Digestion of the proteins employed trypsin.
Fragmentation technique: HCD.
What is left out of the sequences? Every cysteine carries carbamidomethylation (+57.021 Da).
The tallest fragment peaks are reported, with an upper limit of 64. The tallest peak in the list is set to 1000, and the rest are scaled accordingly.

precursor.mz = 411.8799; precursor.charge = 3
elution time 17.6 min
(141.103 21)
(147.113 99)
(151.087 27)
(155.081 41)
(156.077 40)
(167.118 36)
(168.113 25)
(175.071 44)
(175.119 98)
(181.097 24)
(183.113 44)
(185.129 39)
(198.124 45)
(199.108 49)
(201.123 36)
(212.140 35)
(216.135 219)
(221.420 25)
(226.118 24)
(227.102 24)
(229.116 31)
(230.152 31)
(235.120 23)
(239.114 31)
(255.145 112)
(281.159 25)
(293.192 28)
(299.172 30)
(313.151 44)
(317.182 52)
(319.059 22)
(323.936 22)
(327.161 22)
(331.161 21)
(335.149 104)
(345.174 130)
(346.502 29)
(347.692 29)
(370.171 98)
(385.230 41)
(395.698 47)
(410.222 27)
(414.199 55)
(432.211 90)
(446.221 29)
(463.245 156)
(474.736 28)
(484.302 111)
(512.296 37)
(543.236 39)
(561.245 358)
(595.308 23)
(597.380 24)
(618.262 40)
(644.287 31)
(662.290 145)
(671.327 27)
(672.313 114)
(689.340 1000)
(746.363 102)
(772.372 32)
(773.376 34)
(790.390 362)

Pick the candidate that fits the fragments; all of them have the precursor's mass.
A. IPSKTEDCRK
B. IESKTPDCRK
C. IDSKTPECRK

Option C: IDSKTPECRK. The matched b and y ions number 2 for A, 2 for B and 7 for C.

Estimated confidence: secure, 98%
What each peak is: 147.113 = y(1); 463.245 = y(3); 689.340 = y(5); 345.174 = y(5)^2; 790.390 = y(6); 395.698 = y(6)^2; 229.116 = b(2); 446.221 = y(3)-17; 671.327 = y(5)-18; 672.313 = y(5)-17; 772.372 = y(6)-18; 201.123 = a(2); 181.097 = internal TP-18; 198.124 = internal SK-18; 199.108 = internal TP; 212.140 = internal KT-18; 216.135 = internal SK; 227.102 = internal PE; 230.152 = internal KT; 299.172 = internal SKT-18; 313.151 = internal DSK-18; 317.182 = internal SKT; 331.161 = internal DSK; 432.211 = internal DSKT; 543.236 = internal PECR